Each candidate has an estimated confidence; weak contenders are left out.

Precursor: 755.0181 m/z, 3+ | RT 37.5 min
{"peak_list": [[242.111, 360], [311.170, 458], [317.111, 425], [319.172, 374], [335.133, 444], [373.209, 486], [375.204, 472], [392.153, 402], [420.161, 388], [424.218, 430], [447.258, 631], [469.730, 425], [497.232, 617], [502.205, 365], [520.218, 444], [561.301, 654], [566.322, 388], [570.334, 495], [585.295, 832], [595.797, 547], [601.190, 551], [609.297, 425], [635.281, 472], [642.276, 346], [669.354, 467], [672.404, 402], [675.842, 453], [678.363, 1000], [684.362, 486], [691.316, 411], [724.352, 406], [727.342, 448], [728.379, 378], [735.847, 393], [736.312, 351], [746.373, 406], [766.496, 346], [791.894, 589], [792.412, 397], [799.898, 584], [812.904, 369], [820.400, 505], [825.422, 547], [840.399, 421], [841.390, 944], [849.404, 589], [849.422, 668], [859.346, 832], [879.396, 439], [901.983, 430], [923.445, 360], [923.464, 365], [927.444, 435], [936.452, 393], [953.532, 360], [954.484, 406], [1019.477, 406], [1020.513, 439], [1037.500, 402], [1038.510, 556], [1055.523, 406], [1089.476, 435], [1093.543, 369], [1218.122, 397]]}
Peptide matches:
1. C[Pyro-carbamidomethyl]YLFGGLANDSEDPKNNIPR (very weak, 35%)
Assignments: 953.532: y8, 585.295: y10++, 791.894: y14++, 820.400: y15++, 420.161: b3, 691.316: y12-NH3++, 840.399: y16-NH3++

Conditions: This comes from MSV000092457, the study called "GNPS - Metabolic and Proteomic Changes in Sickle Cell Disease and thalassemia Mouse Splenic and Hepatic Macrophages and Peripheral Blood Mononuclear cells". The origin of the sample is Mus musculus. The study asks how macrophage metabolism and proteome are reprogrammed in two mouse models of beta-globin disorders: Berkeley sickle cell mice (Berk-ss) and beta-thalassemia mice (Hbbth3/+). Both are compared with background C57BL6/J mice. Spleen macrophages, liver macrophages and peripheral blood mononuclear cells were profiled by metabolomics and proteomics. Conditions of this sample: material: spleen macrophages; health: beta-thalassemia; genotype: Hbbth3/+ (heterozygous beta1/beta2 globin deletion). Enzyme used for proteolysis: trypsin. Recorded on timsTOF Pro 2.